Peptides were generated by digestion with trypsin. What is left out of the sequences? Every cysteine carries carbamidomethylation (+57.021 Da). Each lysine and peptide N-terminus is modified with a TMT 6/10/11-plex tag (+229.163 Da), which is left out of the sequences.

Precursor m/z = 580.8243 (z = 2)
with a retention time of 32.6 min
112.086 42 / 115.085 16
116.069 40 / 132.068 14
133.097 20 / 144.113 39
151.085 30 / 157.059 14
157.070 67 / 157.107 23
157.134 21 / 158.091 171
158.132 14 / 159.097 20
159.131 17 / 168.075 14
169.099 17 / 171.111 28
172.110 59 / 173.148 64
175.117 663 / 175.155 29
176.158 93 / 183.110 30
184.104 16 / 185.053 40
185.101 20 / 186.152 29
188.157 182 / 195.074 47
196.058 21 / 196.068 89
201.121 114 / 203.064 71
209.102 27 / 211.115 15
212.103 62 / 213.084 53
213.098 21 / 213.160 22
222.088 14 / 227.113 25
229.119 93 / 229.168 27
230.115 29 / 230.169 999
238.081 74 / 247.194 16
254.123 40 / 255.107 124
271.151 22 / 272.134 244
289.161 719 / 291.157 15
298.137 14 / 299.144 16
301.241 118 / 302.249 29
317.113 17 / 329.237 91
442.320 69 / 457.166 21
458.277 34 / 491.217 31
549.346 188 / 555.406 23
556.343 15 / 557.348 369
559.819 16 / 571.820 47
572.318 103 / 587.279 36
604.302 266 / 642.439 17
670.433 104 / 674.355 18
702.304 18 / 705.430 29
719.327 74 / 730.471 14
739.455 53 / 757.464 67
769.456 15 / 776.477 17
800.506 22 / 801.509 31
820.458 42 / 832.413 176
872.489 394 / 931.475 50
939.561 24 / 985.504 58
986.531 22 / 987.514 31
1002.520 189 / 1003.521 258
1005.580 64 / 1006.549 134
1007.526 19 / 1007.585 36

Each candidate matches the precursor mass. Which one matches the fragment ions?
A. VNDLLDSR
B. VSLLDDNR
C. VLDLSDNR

VLDLSDNR (C).

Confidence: 99%
Ions assigned: 112.09 imm(R-NH3), 157.11 y1-H2O, 158.09 y1-NH3, 159.10 y1-NH3 13C, 175.12 y1, 183.11 internal-LS-H2O, 185.05 internal-SD-H2O, 201.12 internal-LS, 203.06 internal-SD, 229.12 internal-LD, 230.17 cleaved tag, 271.15 y2-H2O, 272.13 y2-NH3, 289.16 y2, 301.24 a1, 329.24 b1, 442.32 b2, 491.22 y4, 557.35 b3, 571.82 precursor-H2O^2+, 572.32 precursor-NH3^2+, 587.28 y5-NH3, 604.30 y5, 642.44 a4, 670.43 b4, 702.30 y6-NH3, 719.33 y6, 739.46 b5-H2O, 757.46 b5, 832.41 y7, 872.49 b6, 986.53 b7